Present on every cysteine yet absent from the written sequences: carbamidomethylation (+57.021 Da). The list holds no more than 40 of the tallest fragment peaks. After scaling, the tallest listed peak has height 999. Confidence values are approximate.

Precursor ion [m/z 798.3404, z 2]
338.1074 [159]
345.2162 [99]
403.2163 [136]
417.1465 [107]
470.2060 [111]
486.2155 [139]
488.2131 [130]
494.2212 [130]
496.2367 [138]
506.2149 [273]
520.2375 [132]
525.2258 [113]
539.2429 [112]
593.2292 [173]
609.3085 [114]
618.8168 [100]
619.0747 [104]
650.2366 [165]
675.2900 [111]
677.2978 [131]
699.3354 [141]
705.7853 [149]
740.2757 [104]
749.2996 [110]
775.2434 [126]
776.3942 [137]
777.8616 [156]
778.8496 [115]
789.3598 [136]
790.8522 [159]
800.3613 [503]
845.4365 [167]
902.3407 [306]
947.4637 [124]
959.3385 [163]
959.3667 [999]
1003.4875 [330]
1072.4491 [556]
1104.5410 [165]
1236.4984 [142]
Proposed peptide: VSSSYLGYDCTTDK
Match confidence: 0.60
Ions assigned:
| m/z | ion |
|---|---|
| 506.2149 | b5-H2O |
| 902.3407 | y7 |
| 959.3667 | y8 |
| 1072.4491 | y9 |

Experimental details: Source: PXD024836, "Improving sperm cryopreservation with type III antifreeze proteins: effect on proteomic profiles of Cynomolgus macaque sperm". Sample conditions: organism: Macaca fascicularis; material: sperm. Peptides were generated by digestion with trypsin. The mass spectrometer used for acquisition was timsTOF Pro.